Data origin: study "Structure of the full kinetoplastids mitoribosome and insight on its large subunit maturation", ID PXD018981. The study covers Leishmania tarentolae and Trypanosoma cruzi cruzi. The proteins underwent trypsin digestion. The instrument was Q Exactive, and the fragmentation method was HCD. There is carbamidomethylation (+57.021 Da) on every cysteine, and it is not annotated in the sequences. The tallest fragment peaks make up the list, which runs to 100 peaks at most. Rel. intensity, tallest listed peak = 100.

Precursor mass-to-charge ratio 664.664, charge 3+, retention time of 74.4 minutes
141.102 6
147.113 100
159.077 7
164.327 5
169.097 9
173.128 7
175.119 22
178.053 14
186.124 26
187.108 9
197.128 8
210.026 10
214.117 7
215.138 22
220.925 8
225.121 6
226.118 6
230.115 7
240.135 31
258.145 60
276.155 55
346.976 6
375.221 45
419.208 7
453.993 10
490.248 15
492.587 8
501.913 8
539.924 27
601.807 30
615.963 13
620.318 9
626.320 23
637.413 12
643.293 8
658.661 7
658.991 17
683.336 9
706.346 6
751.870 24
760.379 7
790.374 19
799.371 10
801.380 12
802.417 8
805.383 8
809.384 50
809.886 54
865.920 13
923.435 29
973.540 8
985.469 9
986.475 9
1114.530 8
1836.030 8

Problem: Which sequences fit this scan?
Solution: DFRKPTRWDYHDVEK
ID confidence: 99%
Not ruled out: n/a

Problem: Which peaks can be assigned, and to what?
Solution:
147.11 y1
276.16 y2
375.22 y3
490.25 y4
790.37 y6
626.32 y14^3+
419.21 b3
601.81 b9^2+
683.34 b10^2+
751.87 b11^2+
809.38 b12^2+
923.44 b14^2+
258.15 y2-18
658.66 precursor-18^3+
658.99 precursor-17^3+
809.89 b12^2+ 13C